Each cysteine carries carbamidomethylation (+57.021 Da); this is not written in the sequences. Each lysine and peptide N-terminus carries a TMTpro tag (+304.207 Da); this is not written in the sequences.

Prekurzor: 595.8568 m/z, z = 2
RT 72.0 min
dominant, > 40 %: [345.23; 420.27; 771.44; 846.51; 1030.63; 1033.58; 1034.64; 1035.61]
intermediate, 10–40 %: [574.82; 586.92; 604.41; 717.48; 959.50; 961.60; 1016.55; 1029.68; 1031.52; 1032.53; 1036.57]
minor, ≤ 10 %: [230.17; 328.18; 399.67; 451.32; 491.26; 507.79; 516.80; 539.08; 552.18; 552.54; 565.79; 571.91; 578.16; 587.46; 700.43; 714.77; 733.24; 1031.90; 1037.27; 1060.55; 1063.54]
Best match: DALIELGR (0.99)
Modifications: only the fixed ones; Elemental formula: C46[13C]7H92N12[15N]2O16; Monoisotopic mass: 1189.6991 Da; Cleavages seen: 7 of 7; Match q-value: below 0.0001; From protein: DNA gyrase subunit B (gyrB, A0A291QCA5); Protein positions: 602-609; Species: Streptomyces formicae; Precursor neutral mass: 1189.699 Da
Peak assignments: 328.18 -> y3-NH3, 345.23 -> y3, 420.27 -> b1, 491.26 -> b2, 586.92 -> p-H2O(2+), 604.41 -> b3, 700.43 -> y6, 717.48 -> b4, 771.44 -> y7, 846.51 -> b5, 959.50 -> b6, 1016.55 -> b7

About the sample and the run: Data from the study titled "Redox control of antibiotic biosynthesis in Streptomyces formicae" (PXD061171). Sampled organism(s): Streptomyces formicae. Sample conditions: material: whole-cell biomass; medium: SFM agar; time: 5 days growth. Peptides were produced with trypsin as the protease. These are CID spectra acquired on Orbitrap Eclipse. Fragment tolerance: 0.5 m/z.